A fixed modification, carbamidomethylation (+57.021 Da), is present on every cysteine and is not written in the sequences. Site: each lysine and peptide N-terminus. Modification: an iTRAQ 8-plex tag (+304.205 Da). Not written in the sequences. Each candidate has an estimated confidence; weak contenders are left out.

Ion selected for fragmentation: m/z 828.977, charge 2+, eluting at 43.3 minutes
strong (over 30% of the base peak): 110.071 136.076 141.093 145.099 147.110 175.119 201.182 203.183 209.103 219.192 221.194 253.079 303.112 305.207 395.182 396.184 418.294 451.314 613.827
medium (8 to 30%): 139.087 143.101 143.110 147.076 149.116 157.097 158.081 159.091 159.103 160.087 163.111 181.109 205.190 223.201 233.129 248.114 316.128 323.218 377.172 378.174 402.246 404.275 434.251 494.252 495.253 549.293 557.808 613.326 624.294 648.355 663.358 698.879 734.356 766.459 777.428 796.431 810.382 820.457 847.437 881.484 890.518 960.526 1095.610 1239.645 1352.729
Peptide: LTEELMNAK [90%]
Formula: C58[13C]14H125N17[15N]2O22S
Theoretical neutral mass: 1655.9378 Da
Cleavages seen: 3 of 8
Organism: Penaeus vannamei
Order not fixed by the main ion series: T2-E4, L5-A8
Peak assignments: 418.294 = b1, 451.314 = y1, 777.428 = b4, 820.457 = p-17^2, 1239.645 = y8

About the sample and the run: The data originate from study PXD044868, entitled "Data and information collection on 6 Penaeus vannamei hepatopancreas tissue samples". The sample analysed here came from Penaeus vannamei. Recorded for this sample: material: hepatopancreas; treatment: white spot syndrome virus infection; time: 12 h post infection. The digesting enzyme was trypsin. The mass spectrometer was Q Exactive HF.